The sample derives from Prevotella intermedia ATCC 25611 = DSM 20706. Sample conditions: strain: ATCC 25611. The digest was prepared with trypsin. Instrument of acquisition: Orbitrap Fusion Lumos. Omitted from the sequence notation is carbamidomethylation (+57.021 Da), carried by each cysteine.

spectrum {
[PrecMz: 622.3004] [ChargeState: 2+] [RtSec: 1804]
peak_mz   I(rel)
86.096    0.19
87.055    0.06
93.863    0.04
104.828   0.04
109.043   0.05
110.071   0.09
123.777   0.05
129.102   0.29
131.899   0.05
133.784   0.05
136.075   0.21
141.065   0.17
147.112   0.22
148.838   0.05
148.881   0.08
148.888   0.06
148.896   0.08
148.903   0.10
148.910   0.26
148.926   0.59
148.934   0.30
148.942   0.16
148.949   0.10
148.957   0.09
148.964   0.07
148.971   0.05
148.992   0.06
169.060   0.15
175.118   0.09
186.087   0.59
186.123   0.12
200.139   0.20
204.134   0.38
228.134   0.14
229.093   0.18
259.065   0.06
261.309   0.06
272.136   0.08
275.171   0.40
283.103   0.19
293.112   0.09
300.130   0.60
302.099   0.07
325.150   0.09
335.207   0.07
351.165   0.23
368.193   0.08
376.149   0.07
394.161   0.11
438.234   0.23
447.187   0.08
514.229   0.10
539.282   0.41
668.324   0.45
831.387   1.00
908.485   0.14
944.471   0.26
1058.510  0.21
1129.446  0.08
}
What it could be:
#1 ANNLYETYAGK: 99%
Modifications: none
Molecular formula: C55H82N14O19
Cleavages seen: 9 of 10
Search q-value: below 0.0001
Observed mass: 1242.586 Da
Annotation: 86.10 [Imm-L/I], 87.06 [Imm-N], 129.10 [y1-H2O], 136.08 [Imm-Y], 147.11 [y1], 169.06 [b2-NH3], 186.09 [b2], 186.12 [y2-H2O], 200.14 [internal NL-CO], 204.13 [y2], 228.13 [internal NL], 229.09 [internal NN], 272.14 [a3], 275.17 [y3], 283.10 [b3-NH3], 293.11 [internal YE], 300.13 [b3], 376.15 [internal YET-H2O], 394.16 [internal YET], 438.23 [y4], 539.28 [y5], 668.32 [y6], 831.39 [y7], 944.47 [y8], 1058.51 [y9]